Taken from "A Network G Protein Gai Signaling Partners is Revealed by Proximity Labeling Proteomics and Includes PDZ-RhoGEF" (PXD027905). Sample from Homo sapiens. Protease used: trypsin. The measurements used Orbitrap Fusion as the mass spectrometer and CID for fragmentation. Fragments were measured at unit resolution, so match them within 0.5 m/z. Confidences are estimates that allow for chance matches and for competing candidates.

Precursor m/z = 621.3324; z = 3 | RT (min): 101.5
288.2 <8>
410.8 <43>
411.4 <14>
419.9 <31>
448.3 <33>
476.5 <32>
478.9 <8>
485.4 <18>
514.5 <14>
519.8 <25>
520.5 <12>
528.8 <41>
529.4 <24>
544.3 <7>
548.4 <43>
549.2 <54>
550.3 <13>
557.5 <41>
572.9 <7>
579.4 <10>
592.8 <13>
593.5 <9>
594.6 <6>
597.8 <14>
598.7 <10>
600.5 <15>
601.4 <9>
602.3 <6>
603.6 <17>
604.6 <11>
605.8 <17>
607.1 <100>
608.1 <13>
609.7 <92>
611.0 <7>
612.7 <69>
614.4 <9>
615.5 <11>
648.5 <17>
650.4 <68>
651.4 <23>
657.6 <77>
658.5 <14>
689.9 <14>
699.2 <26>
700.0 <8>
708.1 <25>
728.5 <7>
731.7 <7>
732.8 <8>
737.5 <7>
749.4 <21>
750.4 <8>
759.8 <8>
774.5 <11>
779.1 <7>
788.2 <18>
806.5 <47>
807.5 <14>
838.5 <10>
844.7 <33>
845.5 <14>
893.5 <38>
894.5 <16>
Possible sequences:
  (tmt)-HLVSATMSGVTTC(cam)LR (99%)
Theoretical neutral mass: 1860.9753 Da
Precursor error: +0.0 ppm
Cleavage: one end was not made by the enzyme
Order not fixed by the main ion series: H1-V3, S4-A5
Ions assigned:
- b10++, 607.1
- b11++, 657.6
- y5+, 650.4
- y4+, 549.2
- y7+, 806.5
- b9-H2O++, 548.4
- b8++, 528.8
- b9++, 557.5
- y8+, 893.5
- y3+, 448.3
- b14++, 844.7
- b7-H2O++, 476.5
- b6++, 419.9
- b12-H2O++, 699.2
- b12++, 708.1
- b8-H2O++, 519.8
- y5+ isotope, 651.4
- y6+, 749.4
- b7++, 485.4
- b13++, 788.2
- b11-H2O++ or b4-H2O+, 648.5
- y8+ isotope, 894.5
- y7+ isotope, 807.5
- b10-H2O++, 597.8
- y4+ isotope, 550.3
- p-H2O+++, 615.5
- b3+, 579.4
- b6+, 838.5
- y6+ isotope, 750.4
- y2+, 288.2
- b5+, 737.5
- b13-H2O++, 779.1